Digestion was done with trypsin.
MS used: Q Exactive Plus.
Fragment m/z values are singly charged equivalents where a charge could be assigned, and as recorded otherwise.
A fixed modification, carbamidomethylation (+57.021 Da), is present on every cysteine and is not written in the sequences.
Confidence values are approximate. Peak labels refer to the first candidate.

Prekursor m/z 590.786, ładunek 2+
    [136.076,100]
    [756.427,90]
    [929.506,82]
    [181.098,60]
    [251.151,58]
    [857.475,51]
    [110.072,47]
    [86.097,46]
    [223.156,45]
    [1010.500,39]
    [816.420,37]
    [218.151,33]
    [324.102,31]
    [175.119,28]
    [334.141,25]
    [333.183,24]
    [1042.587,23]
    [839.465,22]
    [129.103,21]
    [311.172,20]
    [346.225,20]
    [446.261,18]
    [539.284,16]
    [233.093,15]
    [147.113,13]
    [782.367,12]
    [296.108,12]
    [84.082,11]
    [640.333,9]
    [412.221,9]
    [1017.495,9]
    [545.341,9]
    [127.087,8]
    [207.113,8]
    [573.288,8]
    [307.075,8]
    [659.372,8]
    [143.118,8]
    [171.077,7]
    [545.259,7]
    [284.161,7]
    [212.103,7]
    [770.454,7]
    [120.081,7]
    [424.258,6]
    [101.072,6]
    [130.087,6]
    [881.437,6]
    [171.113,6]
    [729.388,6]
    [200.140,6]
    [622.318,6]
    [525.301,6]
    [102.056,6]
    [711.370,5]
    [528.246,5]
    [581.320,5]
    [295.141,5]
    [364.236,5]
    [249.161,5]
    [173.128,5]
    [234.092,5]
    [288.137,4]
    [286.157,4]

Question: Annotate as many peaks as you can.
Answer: 147.113 is y1+ +K; 218.151 is y2+ +A; 446.261 is y4+ +ID; 659.372 is y6+ +NV; 756.427 is y7+ +P; 857.475 is y8+ +T; 324.102 is b2+ +YC; 129.103 is y1-H2O+; 130.087 is y1-NH3+; 200.140 is y2-H2O+; 839.465 is y8-H2O+; 296.108 is a2+; 311.172 is PNV internal; 412.221 is TPNV internal; 424.258 is PNVI internal; 539.284 is PNVID internal; 84.082 is K-NH3 immonium; 86.097 is L/I immonium; 136.076 is Y immonium

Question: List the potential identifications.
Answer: YCTPNVIDAK - high, 99%

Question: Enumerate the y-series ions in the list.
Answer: y1, y2, y4, y6, y7 and y8.

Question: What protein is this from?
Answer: Phosphoserine aminotransferase (serC, A0A2T4Y094), residues 113 to 122.

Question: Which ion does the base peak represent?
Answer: The peak at m/z 136.076 comes from Y immonium, that is, the immonium ion of tyrosine.

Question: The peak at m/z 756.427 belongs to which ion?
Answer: The peak at m/z 756.427 comes from y7+, that is, the last 7 residues (PNVIDAK), charge 1+.